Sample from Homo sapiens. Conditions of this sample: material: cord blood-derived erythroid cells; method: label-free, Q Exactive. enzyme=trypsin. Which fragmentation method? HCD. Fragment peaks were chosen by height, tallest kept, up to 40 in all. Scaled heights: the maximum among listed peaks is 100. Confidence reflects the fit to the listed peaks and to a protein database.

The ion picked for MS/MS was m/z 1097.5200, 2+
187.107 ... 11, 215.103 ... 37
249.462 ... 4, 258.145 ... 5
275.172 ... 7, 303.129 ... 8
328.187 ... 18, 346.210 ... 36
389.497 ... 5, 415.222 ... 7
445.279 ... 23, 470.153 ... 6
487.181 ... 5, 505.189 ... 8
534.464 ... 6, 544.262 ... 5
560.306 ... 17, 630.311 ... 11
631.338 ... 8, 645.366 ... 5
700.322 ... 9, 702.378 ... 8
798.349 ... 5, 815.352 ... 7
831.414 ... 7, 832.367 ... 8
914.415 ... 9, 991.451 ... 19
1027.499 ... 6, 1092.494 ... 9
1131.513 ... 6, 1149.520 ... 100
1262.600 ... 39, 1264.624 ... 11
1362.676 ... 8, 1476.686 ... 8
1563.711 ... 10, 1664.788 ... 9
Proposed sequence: DVISNTSDVIGTC[Carbamidomethyl]EAADVAQK isolated at M+1
Conf.: 90%
Mods: carbamidomethylation on C13
Source protein: STE20-like serine/threonine-protein kinase (SLK, Q9H2G2)
Residues: 540-560
Species: Homo sapiens
What each peak is:
  1149.520 y11+
  1262.600 y12+
  215.103 b2+
  346.210 y3+
  445.279 y4+
  991.451 y9+
  328.187 b3+
  560.306 y5+
  630.311 b6+
  187.107 a2+
  1563.711 y15+
  1092.494 y10+
  700.322 b7-NH3+
  914.415 b9-NH3+
  1664.788 y16+
  702.378 y7+
  631.338 y6+
  832.367 b8+
  1476.686 y14+
  303.129 SNT internal
  415.222 b4+
  815.352 b8-NH3+
  831.414 y8+
  275.172 y2+
  1131.513 y11-H2O+
  1027.499 b10-NH3+
  258.145 y2-NH3+